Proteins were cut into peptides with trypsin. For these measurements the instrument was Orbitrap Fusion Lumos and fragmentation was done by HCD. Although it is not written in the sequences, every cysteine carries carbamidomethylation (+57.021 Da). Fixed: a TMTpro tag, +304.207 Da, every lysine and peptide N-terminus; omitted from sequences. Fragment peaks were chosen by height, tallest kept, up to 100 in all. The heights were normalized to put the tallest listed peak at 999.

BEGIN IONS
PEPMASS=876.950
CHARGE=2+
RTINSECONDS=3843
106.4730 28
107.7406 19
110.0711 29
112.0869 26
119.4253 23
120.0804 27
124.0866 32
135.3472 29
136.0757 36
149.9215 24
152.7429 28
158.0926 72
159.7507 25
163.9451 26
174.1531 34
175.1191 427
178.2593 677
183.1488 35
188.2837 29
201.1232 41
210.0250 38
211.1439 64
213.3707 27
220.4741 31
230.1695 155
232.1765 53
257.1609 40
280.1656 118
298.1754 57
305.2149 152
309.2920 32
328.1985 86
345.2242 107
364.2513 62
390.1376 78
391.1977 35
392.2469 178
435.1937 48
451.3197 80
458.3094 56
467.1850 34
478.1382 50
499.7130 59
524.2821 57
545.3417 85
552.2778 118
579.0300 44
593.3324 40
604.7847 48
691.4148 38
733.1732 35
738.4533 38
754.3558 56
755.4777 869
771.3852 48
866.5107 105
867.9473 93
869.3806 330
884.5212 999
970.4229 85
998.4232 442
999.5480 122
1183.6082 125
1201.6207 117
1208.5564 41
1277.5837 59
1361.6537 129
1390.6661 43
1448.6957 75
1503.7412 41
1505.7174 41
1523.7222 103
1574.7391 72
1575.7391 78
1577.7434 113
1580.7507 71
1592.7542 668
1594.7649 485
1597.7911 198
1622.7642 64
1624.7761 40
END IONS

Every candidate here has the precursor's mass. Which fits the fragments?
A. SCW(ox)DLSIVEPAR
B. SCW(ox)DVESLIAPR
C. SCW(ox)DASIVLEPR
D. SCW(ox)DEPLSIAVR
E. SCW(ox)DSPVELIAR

The answer is D, SCW(ox)DEPLSIAVR. b and y ions that find a matching peak: 9 for A, 9 for B, 9 for C, 15 for D and 9 for E.

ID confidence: 90%
Assigned peaks: 112.0869 R-17 immonium, 158.0926 y(1)-17, 175.1191 y(1), 183.1488 int PL-28, 201.1232 int LS, 211.1439 int PL, 257.1609 y(2)-17, 280.1656 int PLS-18, 298.1754 int PLS, 305.2149 cleaved tag, 328.1985 y(3)-17, 345.2242 y(3), 364.2513 a(1), 392.2469 b(1), 458.3094 y(4), 478.1382 int CW(ox)D, 524.2821 a(2), 545.3417 y(5), 552.2778 b(2), 738.4533 y(7)-17, 754.3558 b(3), 755.4777 y(7), 866.5107 y(8)-18, 867.9473 parent-18^2+, 869.3806 b(4), 884.5212 y(8), 970.4229 a(5), 998.4232 b(5), 999.5480 y(9), 1183.6082 y(10)-18, 1201.6207 y(10), 1208.5564 b(7), 1277.5837 b(8)-18, 1361.6537 y(11), 1390.6661 b(9)-18